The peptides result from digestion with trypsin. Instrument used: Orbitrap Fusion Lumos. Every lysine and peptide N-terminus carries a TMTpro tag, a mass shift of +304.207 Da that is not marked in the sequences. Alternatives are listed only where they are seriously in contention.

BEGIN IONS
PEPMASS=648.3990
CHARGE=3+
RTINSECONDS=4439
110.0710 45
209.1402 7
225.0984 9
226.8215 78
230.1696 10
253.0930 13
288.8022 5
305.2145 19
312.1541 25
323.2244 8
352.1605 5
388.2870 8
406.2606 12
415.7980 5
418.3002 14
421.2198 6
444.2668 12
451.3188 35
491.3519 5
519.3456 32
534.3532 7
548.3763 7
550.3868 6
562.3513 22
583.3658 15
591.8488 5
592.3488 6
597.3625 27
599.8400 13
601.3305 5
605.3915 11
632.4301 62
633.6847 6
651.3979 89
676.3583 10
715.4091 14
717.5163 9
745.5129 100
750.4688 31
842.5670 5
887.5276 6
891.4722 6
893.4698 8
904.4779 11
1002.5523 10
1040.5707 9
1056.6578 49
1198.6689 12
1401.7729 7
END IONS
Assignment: TILLPVDHVAT[+27.9949]K
How sure: 90%
Modifications: formylation on T11; Elemental formula: C77[13C]14H153N17[15N]4O24; Calculated monoisotopic mass: 1942.1748 Da; Share of listed intensity explained: 70%; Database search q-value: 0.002; Order not shown by the fragments: A10-T11
Fragment annotation: 110.0710 [imm. H], 225.0984 [int DH-CO], 253.0930 [int DH], 305.2145 [whole tag], 312.1541 [int PVD], 352.1605 [int VDH], 406.2606 [b1], 444.2668 [y5++], 451.3188 [y1], 491.3519 [a2], 519.3456 [b2], 562.3513 [y2-H2O], 597.3625 [b8++], 599.8400 [y8++], 632.4301 [b3], 651.3979 [y3], 717.5163 [a4], 745.5129 [b4], 750.4688 [y4], 842.5670 [b5], 887.5276 [y5], 1002.5523 [y6], 1056.6578 [b7], 1198.6689 [y8]